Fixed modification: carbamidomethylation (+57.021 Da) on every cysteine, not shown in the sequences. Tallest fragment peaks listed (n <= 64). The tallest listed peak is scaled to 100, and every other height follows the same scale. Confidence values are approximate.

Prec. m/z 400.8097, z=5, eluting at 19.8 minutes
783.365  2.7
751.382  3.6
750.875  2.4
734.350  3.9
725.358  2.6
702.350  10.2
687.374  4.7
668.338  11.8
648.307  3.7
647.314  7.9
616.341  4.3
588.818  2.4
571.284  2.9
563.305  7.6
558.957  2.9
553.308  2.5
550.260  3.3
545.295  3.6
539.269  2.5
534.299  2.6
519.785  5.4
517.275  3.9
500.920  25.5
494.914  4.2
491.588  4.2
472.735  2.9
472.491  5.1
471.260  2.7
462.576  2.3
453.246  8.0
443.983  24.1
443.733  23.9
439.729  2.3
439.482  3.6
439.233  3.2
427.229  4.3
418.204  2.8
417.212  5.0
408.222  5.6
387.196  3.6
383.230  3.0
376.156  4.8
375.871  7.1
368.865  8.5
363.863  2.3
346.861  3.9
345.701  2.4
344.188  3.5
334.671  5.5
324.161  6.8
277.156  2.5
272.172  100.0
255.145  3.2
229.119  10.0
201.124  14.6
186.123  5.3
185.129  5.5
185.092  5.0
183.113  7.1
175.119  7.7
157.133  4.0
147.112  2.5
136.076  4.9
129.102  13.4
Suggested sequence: LDPGRIEDGKGKSPYDPR
ID confidence: 99%
Lower-ranked matches: none
Formula: C86H138N26O29 | Source protein: Semaphorin-3B (SEMA3B, Q13214) | Taxon: Homo sapiens | Measured neutral mass: 1999.012 Da
Annotation: 175.119 [y1 +R], 272.172 [y2 +P], 387.196 [y3 +D], 550.260 [y4 +Y], 647.314 [y5 +P], 324.161 [y5^2], 734.350 [y6 +S], 368.865 [y10^3], 558.957 [y15^3], 229.119 [b2 +LD], 255.145 [y2-NH3], 201.124 [a2], 553.308 [internal-PGRIE], 668.338 [internal-PGRIED], 136.076 [Y immonium]

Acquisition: The biological source of the sample is Homo sapiens. Proteins were subjected to digestion with trypsin. Fragmentation used: HCD.